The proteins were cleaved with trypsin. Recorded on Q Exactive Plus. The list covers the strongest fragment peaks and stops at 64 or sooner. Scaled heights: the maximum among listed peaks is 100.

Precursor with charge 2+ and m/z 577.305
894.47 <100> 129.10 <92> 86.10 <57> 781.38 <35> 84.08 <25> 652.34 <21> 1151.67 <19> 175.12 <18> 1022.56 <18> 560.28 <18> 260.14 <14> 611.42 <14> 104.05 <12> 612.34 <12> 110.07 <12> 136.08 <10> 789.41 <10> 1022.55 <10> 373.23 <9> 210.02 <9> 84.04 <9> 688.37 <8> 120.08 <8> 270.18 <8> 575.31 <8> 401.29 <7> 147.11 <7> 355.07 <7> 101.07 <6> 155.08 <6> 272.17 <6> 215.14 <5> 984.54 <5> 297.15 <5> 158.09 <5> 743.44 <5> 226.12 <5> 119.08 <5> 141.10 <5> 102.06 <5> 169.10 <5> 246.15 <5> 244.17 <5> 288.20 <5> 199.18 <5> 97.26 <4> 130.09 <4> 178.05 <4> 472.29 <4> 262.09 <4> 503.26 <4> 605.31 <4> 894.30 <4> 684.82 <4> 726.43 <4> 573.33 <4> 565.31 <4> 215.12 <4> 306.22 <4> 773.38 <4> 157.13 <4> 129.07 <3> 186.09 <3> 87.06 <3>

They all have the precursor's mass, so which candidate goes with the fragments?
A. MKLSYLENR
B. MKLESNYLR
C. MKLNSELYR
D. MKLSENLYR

Pick B, MKLESNYLR. Number of matched b and y ions: 6 for A, 9 for B, 6 for C and 7 for D.

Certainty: 0.99
Ion assignments:
ion	m/z
imm(E-H2O)	84.04
imm(K-NH3)	84.08
imm(L/I)	86.10
imm(N)	87.06
imm(E)	102.06
imm(M)	104.05
imm(Y)	136.08
y1-NH3	158.09
y1	175.12
b2	260.14
y2	288.20
b3	373.23
y4	565.31
y5	652.34
y6	781.38
y7	894.47
y8	1022.56